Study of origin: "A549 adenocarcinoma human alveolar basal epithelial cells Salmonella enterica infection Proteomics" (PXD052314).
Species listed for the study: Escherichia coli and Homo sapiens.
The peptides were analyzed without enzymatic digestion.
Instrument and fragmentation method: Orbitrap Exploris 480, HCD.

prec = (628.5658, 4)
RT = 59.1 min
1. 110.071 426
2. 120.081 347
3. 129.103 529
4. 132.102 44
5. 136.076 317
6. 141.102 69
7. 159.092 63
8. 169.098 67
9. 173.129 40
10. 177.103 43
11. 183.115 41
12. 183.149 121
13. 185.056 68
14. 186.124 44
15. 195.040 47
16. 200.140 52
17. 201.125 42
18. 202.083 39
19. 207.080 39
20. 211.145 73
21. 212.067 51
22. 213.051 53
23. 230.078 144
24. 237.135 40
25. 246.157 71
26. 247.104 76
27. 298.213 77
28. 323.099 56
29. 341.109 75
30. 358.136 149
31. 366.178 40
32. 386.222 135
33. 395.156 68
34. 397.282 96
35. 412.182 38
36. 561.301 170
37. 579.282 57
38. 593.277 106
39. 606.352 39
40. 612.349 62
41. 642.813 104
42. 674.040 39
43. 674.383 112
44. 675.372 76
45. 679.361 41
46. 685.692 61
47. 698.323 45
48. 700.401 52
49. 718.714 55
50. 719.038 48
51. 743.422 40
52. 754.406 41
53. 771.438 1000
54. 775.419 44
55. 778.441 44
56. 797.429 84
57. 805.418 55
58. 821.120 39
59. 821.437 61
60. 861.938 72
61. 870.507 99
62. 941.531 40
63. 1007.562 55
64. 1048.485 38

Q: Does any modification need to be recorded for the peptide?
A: None.

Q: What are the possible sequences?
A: DNQVGFKNMQNVEHVPLSLDRA
Est. probability: 0.99

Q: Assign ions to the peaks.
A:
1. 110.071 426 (H immonium)
2. 120.081 347 (F immonium)
3. 129.103 529 (?)
4. 132.102 44 (?)
5. 136.076 317 (?)
6. 141.102 69 (?)
7. 159.092 63 (?)
8. 169.098 67 (?)
9. 173.129 40 (int(LS-CO))
10. 177.103 43 (?)
11. 183.115 41 (int(LS-H2O))
12. 183.149 121 (int(PL-CO))
13. 185.056 68 (?)
14. 186.124 44 (?)
15. 195.040 47 (?)
16. 200.140 52 (?)
17. 201.125 42 (int(LS))
18. 202.083 39 (a2)
19. 207.080 39 (?)
20. 211.145 73 (int(PL))
21. 212.067 51 (b2-H2O)
22. 213.051 53 (b2-NH3)
23. 230.078 144 (b2)
24. 237.135 40 (int(HV))
25. 246.157 71 (y2)
26. 247.104 76 (?)
27. 298.213 77 (?)
28. 323.099 56 (?)
29. 341.109 75 (b3-NH3)
30. 358.136 149 (b3)
31. 366.178 40 (int(VEH))
32. 386.222 135 (y7++)
33. 395.156 68 (?)
34. 397.282 96 (?)
35. 412.182 38 (?)
36. 561.301 170 (y5)
37. 579.282 57 (?)
38. 593.277 106 (?)
39. 606.352 39 (?)
40. 612.349 62 (?)
41. 642.813 104 (?)
42. 674.040 39 (?)
43. 674.383 112 (y6)
44. 675.372 76 (y12++)
45. 679.361 41 (?)
46. 685.692 61 (y18+++)
47. 698.323 45 (?)
48. 700.401 52 (?)
49. 718.714 55 (y19+++)
50. 719.038 48 (?)
51. 743.422 40 (?)
52. 754.406 41 (y7-NH3)
53. 771.438 1000 (y7)
54. 775.419 44 (?)
55. 778.441 44 (?)
56. 797.429 84 (?)
57. 805.418 55 (?)
58. 821.120 39 (?)
59. 821.437 61 (?)
60. 861.938 72 (y15++)
61. 870.507 99 (y8)
62. 941.531 40 (?)
63. 1007.562 55 (y9)
64. 1048.485 38 (?)

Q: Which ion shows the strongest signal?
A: The peak at m/z 771.438 is the ion y7, which here means the last 7 residues (PLSLDRA), charge 1+.

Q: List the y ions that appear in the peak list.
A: y2, y5, y6, y7, y8, y9, y12, y15, y18 and y19.

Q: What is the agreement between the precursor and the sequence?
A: Against the calculated m/z of 628.5657, the error is +0.2 ppm.

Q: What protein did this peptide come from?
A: Proteasome subunit beta type-1 (PSMB1, P20618, Homo sapiens), residues 178 to 199.